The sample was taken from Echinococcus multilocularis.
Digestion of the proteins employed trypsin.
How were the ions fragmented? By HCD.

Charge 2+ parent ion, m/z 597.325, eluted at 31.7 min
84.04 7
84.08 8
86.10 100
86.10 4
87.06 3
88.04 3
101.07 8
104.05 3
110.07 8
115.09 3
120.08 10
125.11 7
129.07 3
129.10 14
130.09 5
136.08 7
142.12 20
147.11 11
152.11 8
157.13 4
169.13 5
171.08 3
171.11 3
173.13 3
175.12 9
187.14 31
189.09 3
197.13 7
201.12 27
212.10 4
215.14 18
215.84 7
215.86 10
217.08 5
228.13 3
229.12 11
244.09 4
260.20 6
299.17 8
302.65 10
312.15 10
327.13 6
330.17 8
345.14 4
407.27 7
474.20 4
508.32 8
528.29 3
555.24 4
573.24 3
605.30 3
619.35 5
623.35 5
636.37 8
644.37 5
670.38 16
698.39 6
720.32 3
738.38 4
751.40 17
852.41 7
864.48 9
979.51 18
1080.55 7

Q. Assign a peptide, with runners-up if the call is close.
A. LTDIDQTFLK - 99%

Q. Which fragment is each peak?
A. 147.11 [y1 +K], 260.20 [y2 +L], 407.27 [y3 +F], 508.32 [y4 +T], 636.37 [y5 +Q], 751.40 [y6 +D], 864.48 [y7 +I], 979.51 [y8 +D], 1080.55 [y9 +T], 215.14 [b2 +LT], 330.17 [b3 +D], 129.10 [y1-H2O], 130.09 [y1-NH3], 619.35 [y5-NH3], 197.13 [b2-H2O], 312.15 [b3-H2O], 187.14 [a2], 189.09 [internal TD-CO], 201.12 [internal DI-CO], 217.08 [internal TD], 229.12 [internal DI], 244.09 [internal DQ], 327.13 [internal DQT-H2O], 345.14 [internal DQT], 84.04 [imm. Q-NH3], 84.08 [imm. K-NH3], 86.10 [imm. L/I], 88.04 [imm. D], 101.07 [imm. Q], 120.08 [imm. F]

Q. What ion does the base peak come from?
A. m/z 86.10 corresponds to imm. L/I, i.e. the immonium ion of leucine or isoleucine.

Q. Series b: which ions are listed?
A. b2 and b3.